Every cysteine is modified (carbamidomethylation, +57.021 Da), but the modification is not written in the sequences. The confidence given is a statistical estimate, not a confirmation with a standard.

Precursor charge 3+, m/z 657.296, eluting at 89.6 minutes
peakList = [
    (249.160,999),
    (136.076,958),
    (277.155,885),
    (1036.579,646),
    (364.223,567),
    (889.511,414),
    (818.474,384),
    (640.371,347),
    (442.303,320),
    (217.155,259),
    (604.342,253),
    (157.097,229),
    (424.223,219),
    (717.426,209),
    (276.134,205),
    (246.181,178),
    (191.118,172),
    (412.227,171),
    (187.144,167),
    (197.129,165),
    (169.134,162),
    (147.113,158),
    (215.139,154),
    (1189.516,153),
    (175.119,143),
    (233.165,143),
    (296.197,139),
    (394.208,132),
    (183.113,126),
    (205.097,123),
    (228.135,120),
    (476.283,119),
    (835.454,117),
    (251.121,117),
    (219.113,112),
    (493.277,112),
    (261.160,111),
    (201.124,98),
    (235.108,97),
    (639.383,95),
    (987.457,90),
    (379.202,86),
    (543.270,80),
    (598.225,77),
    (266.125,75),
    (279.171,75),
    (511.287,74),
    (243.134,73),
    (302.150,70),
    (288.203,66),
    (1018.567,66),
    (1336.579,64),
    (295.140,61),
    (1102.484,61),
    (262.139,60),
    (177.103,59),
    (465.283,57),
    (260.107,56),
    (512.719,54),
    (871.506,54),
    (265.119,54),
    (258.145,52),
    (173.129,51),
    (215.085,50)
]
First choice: GVAFGAMFSDSEDLMHQK
Confidence in the match: good
Modified residues: none
Formula: C85H128N22O28S2
Monoisotopic mass: 1968.8710 Da
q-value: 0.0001
Protein's organism: Staphylococcus aureus
Measured neutral mass: 1968.866 Da
Ion assignments: y1 = 147.113 | b2 = 157.097 | b3 = 228.135 | y2-NH3 = 258.145 | y3 = 412.227 | y4 = 543.270 | y8 = 987.457 | y9 = 1102.484 | y10 = 1189.516 | y11 = 1336.579
Likely co-fragmented peptide: YLFATIQTLSR/2 at m/z 656.87, with y1 = 175.119 | b2 = 277.155 | b3 = 424.223 | y4 = 476.283 | y5 = 604.342 | y6 = 717.426 | y7 = 818.474 | y8 = 889.511 | y9 = 1036.579

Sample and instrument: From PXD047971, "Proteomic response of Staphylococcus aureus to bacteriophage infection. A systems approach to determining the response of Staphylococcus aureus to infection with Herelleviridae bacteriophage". Species sampled: Staphylococcus aureus. Sample conditions: strain: SA191REV (sequence type 239); material: cells; medium: LB. Digestion: trypsin. Mass spectrometer used: Q Exactive HF.